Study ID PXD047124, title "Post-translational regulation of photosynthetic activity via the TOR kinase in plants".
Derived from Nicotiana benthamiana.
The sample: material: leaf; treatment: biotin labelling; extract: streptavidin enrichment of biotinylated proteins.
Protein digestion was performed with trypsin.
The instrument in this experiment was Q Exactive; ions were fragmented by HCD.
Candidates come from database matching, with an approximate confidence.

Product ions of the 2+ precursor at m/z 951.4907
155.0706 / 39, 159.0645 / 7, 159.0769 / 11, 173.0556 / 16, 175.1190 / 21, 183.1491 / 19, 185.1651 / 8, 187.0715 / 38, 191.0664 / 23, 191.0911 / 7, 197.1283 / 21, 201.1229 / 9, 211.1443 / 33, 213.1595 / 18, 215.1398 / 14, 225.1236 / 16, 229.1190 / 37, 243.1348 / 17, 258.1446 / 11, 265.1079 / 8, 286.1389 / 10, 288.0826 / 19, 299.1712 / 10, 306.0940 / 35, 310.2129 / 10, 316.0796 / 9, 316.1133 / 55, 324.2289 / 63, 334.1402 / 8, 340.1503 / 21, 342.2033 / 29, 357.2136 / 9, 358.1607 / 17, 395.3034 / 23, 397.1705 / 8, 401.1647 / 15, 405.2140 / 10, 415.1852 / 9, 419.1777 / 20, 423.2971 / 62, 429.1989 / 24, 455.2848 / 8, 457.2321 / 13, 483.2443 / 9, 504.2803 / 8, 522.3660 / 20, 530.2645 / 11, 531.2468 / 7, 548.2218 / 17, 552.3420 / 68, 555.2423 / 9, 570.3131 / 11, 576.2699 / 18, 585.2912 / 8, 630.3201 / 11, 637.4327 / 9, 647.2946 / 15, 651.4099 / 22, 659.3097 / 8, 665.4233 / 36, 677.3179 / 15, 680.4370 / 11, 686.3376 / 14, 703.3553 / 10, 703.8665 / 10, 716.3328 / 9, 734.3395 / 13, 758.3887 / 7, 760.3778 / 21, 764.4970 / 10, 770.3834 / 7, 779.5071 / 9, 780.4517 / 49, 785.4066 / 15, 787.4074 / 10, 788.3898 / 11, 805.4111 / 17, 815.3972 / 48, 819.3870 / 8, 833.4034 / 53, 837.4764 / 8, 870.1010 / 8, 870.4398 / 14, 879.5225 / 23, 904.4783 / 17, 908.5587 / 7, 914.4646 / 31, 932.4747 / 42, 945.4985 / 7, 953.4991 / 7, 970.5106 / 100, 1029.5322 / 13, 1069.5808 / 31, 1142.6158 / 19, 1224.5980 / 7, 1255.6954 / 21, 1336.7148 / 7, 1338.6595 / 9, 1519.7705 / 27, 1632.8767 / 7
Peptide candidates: {"GEELFTGVVPILVELDGD": "secure"}
Mods: none
Chemical formula: C86H136N18O30
Calculated mass: 1900.9670 Da
Precursor error: -0.1 ppm
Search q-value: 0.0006
Specificity: one end was not made by the enzyme
What each peak is: 191.0664 y2, 306.0940 y3, 419.1777 y4, 548.2218 y5, 647.2946 y6, 760.3778 y7, 970.5106 y9, 1069.5808 y10, 187.0715 b2, 316.1133 b3, 429.1989 b4, 576.2699 b5, 677.3179 b6, 734.3395 b7, 833.4034 b8, 932.4747 b9, 1029.5322 b10, 1142.6158 b11, 1255.6954 b12, 173.0556 y2-18, 288.0826 y3-18, 401.1647 y4-18, 659.3097 b6-18, 716.3328 b7-18, 815.3972 b8-18, 914.4646 b9-18, 159.0769 a2, 805.4111 a8, 904.4783 a9, 258.1446 internal TGV, 286.1389 internal LDG, 310.2129 internal VPI, 324.2289 internal PIL, 340.1503 internal ELD-18, 342.2033 internal LVE, 357.2136 internal TGVV, 358.1607 internal ELD, 405.2140 internal FTGV, 415.1852 internal ELDG, 423.2971 internal VPIL, 455.2848 internal ILVE, 457.2321 internal VELD, 552.3420 internal PILVE, 665.4233 internal PILVEL